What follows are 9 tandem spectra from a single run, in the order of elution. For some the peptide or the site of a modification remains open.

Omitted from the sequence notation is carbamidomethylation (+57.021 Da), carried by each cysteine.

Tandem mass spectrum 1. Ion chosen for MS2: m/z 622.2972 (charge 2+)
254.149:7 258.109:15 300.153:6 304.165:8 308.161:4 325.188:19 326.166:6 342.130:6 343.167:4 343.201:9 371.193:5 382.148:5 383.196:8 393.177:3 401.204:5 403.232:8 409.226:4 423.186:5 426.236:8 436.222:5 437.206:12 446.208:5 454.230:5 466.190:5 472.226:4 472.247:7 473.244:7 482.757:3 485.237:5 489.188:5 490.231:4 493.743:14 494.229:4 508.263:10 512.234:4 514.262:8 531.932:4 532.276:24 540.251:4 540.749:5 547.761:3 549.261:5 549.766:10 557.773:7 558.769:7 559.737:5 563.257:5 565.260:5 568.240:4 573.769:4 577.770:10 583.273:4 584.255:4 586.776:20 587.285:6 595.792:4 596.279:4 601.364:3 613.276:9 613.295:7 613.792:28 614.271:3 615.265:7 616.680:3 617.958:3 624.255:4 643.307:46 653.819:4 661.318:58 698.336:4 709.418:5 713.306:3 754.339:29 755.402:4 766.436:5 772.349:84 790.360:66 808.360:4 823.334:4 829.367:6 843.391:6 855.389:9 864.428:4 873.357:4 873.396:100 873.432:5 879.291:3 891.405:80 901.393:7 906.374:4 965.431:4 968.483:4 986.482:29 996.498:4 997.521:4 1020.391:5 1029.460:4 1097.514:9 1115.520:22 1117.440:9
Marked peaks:
- b3+, 258.11
- int GEL, 300.15
- y2+, 304.17
- int T[Dehydrated]EE, 342.13
- a4+, 343.20
- b4+, 371.19
- int GELT[Dehydrated], 383.20
- y3+, 403.23
- a5+, 426.24
- b5-H2O+, 436.22
- y7++, 437.21
- b5+, 454.23
- y8++, 493.74
- y4-H2O+, 514.26
- y4+, 532.28
- y9-H2O++, 549.26
- b6-H2O+, 565.26
- y10-H2O++, 577.77
- b6+, 583.27
- y10++, 586.78
- prec-H2O++, 613.30
- y5-H2O+, 643.31
- y5+, 661.32
- y6-H2O+, 772.35
- y6+, 790.36
- y7-H2O+, 855.39
- y7+, 873.40
- y8+, 986.48
- y9-H2O+, 1097.51
- y9+, 1115.52
Proposed peptide: AGELT[Dehydrated]EEEVER (prob. 0.45); alternatively AGELTE[Dehydrated]EEVER (prob. 0.40)
These differ only in where the modification sits.

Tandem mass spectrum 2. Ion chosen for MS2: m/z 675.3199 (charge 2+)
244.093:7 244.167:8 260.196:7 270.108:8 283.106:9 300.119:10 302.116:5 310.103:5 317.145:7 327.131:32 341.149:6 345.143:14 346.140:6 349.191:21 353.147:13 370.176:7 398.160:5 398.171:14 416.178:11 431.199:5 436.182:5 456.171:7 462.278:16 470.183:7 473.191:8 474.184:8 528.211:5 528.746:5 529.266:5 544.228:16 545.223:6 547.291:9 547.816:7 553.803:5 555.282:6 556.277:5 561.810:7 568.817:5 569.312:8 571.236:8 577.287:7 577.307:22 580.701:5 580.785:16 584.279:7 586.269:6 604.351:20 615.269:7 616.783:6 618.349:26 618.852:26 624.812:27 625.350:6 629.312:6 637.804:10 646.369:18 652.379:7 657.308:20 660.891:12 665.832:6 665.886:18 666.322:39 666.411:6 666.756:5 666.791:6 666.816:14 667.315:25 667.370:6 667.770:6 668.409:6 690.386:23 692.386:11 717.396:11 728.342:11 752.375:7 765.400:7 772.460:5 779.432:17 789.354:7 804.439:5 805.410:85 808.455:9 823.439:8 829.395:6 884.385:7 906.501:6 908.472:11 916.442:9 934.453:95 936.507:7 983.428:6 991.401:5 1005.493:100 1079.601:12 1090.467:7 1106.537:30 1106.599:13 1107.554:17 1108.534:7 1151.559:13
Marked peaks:
- b3+, 244.09
- a4+, 317.15
- b4-H2O+, 327.13
- b4+, 345.14
- y3+, 349.19
- b5-H2O+, 398.17
- b5+, 416.18
- int DLAM, 431.20
- y4+, 462.28
- int EDID, 473.19
- b6+, 545.22
- y5+, 577.31
- y11-NH3++, 580.79
- y12-H2O++, 637.80
- prec-H2O++, 666.32
- prec-NH3++, 666.79
- y6+, 690.39
- y7+, 805.41
- y8-H2O+, 916.44
- y8+, 934.45
- b10-H2O+, 983.43
- y9+, 1005.49
- y10+, 1106.54
Proposed peptide: GDATAEDIDLAMK (prob. 0.75)

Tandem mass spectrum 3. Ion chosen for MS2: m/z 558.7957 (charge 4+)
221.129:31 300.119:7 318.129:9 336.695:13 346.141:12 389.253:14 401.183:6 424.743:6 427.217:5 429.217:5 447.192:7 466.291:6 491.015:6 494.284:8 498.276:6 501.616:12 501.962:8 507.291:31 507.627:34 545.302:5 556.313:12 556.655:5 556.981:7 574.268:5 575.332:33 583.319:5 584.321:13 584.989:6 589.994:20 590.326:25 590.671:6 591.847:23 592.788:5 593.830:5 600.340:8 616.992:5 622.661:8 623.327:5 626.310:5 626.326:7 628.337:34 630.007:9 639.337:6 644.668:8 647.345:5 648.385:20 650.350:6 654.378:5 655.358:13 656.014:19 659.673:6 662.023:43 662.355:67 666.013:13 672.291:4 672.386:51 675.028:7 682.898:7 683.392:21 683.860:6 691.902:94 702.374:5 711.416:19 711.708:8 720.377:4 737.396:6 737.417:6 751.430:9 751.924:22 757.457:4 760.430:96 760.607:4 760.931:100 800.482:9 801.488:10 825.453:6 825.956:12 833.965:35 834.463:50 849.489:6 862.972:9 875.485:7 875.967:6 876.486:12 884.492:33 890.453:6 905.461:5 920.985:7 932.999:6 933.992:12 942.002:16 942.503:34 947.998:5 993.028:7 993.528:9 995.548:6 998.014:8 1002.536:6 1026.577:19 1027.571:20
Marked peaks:
- a2+, 221.13
- y5++, 336.70
- int WT[Formyl]I, 429.22
- b4-H2O+, 447.19
- y12+++, 507.29
- y12+++ M+1, 507.63
- y13+++, 556.31
- y4+, 575.33
- y9-NH3++, 583.32
- y14+++, 589.99
- y14+++ M+1, 590.33
- y9++, 591.85
- y15+++, 628.34
- y10++, 648.39
- y5-H2O+, 654.38
- y5-NH3+, 655.36
- y16+++, 662.02
- y16+++ M+1, 662.36
- y5+, 672.39
- y11-H2O++, 682.90
- y11-NH3++, 683.39
- y11++, 691.90
- y12-H2O++, 751.43
- y12-NH3++, 751.92
- y12++, 760.43
- y12++ M+1, 760.93
- y6+, 800.48
- y13-NH3++, 825.45
- y13-NH3++ M+1, 825.96
- y13++, 833.97
- y13++ M+1, 834.46
- y14-H2O++, 875.49
- y14-NH3++, 875.97
- y14++, 884.49
- y15-H2O++, 933.00
- y15++, 942.00
- y15++ M+1, 942.50
- y8+, 1026.58
- y8+ M+1, 1027.57
Proposed peptide: TFTDTFHSLRPEKPWT[Formyl]IK (prob. 0.75); alternatively TFTDTFHSLRPEKPWTIK[Formyl] (prob. 0.10)
These differ only in where the modification sits.

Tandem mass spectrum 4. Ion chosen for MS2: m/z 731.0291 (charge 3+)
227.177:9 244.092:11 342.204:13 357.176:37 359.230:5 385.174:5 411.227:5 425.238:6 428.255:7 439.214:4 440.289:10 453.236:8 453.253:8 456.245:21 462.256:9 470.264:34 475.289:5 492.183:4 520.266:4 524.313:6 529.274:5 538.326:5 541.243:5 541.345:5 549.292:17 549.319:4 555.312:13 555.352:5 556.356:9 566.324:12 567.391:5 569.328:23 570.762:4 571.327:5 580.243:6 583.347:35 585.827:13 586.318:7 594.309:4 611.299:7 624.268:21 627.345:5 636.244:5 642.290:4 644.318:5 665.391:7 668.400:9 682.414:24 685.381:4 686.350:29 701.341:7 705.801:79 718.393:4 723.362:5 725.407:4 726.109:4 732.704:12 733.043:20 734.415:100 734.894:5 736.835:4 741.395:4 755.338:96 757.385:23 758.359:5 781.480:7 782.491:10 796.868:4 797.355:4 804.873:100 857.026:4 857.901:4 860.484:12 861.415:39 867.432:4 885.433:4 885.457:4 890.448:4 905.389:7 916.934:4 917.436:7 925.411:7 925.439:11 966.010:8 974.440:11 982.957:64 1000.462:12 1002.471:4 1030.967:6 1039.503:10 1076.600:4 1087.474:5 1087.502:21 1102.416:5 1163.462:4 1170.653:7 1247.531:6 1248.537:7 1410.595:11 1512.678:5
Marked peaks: none
Proposed peptide: not identified

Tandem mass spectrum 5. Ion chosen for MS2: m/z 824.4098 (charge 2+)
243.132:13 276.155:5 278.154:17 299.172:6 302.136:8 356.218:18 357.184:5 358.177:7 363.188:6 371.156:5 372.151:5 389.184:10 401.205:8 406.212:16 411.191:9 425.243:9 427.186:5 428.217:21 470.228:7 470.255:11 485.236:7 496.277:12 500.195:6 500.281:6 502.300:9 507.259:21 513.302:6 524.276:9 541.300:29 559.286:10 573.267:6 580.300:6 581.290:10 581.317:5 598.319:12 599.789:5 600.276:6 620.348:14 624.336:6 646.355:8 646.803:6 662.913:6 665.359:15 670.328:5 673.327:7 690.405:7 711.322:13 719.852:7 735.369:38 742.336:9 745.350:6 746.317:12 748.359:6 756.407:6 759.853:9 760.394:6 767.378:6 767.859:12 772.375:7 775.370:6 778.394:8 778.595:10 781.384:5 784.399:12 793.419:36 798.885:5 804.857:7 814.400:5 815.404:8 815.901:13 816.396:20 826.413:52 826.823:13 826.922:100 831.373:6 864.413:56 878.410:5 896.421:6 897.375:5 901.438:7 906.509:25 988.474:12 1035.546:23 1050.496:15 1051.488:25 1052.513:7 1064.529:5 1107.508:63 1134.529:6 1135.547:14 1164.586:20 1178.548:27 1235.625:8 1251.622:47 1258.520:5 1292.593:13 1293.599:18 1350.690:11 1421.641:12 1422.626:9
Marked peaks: none
Proposed peptide: none found

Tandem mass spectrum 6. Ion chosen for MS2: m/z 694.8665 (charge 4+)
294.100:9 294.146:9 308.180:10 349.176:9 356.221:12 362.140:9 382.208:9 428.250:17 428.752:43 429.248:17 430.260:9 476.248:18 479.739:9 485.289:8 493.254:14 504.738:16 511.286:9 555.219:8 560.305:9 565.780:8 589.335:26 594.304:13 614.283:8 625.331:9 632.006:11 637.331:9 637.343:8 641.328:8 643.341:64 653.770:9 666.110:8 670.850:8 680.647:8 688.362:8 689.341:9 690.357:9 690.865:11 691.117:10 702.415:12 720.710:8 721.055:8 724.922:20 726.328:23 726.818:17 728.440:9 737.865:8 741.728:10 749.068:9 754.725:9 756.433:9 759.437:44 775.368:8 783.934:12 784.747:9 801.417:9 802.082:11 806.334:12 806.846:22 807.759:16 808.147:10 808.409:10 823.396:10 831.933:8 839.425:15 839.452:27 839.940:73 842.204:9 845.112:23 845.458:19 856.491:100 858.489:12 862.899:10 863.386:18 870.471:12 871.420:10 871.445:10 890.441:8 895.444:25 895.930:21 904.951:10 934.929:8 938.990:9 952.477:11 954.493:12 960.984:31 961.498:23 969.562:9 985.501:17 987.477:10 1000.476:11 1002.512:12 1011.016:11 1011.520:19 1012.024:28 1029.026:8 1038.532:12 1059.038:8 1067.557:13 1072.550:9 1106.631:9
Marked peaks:
- int LLE, 356.22
- b4+, 428.25
- y8++, 428.75
- y4+, 476.25
- y9++, 485.29
- y5+, 589.34
- y24++++, 666.11
- prec-H2O++++, 690.36
- y6+, 702.42
- y20+++, 754.73
- y7+, 759.44
- y8-NH3+, 839.45
- y23+++, 845.11
- y8+, 856.49
- b16-H2O++, 895.44
- b16-NH3++, 895.93
- b17-NH3++, 952.48
- b17++, 960.98
- y9+, 969.56
- y18++, 1011.02
- y18++ M+1, 1011.52
- y18++ M+2, 1012.02
- b19-H2O++, 1029.03
- y19-NH3++, 1059.04
- y19++, 1067.56
- y10+, 1106.63
Proposed peptide: DKLASKINDINDVDT[Formyl]HLPGLLEATR (prob. 0.50); alternatively DKLAS[Formyl]KINDINDVDTHLPGLLEATR (prob. 0.25)
These differ only in where the modification sits.

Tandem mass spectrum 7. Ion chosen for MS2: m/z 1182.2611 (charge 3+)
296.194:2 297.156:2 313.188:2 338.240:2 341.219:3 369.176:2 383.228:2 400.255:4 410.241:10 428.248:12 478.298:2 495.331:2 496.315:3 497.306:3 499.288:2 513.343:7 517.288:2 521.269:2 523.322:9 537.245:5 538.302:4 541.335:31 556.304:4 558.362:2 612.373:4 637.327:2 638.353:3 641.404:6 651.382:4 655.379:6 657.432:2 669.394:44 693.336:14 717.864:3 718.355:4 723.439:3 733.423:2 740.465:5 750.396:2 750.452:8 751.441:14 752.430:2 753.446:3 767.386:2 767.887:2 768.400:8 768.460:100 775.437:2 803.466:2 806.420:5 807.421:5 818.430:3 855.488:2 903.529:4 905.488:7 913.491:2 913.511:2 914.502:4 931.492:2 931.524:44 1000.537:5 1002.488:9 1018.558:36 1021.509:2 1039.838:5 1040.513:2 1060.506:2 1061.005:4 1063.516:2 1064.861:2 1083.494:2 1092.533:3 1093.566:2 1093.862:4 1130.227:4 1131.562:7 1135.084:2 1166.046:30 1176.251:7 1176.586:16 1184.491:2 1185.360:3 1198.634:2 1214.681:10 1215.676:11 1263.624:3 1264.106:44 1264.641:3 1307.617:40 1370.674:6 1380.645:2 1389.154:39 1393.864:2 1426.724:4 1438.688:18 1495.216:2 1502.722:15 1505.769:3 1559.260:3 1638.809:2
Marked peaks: none
Proposed peptide: no confident match

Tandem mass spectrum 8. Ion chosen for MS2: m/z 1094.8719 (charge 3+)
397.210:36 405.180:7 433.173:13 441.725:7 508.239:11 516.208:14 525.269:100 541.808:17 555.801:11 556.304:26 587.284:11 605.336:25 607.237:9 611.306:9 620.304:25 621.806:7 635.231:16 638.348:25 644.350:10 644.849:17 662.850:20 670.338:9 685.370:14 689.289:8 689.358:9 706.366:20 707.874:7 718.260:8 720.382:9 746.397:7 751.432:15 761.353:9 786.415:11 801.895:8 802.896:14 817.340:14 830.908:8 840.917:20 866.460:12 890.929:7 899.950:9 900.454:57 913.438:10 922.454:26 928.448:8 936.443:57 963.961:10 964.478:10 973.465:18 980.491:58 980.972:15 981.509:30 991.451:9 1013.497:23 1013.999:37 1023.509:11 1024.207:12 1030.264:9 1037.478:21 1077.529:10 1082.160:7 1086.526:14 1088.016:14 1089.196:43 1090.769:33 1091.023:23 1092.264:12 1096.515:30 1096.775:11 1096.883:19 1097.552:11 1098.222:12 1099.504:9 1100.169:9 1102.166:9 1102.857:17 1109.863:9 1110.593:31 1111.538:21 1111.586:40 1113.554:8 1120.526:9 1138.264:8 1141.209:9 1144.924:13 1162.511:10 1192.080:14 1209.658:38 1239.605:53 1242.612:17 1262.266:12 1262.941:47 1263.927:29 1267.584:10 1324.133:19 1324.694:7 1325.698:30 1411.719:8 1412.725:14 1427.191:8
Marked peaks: none
Proposed peptide: none found

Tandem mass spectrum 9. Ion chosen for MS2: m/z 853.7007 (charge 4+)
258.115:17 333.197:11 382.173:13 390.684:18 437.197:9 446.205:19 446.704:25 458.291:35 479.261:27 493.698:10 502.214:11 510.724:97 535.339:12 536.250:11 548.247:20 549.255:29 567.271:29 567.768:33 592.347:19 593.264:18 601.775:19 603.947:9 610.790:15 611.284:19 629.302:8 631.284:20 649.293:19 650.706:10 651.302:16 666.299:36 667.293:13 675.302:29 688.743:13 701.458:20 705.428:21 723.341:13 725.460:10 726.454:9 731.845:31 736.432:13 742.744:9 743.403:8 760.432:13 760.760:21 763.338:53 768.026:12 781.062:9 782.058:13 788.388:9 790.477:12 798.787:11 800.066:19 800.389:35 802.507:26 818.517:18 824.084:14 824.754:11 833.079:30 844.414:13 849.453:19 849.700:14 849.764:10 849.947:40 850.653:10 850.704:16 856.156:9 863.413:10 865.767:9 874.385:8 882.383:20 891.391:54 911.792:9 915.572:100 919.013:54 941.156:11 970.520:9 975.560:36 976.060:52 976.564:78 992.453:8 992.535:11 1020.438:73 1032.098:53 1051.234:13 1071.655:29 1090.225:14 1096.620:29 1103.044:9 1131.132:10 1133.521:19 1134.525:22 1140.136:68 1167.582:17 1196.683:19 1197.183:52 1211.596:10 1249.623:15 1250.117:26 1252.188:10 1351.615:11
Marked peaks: none
Proposed peptide: no peptide assigned

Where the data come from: Taxonomy: Adineta vaga. Sample details: material: whole animal soluble protein extract. Cleaved with trypsin. Data were collected on timsTOF Pro.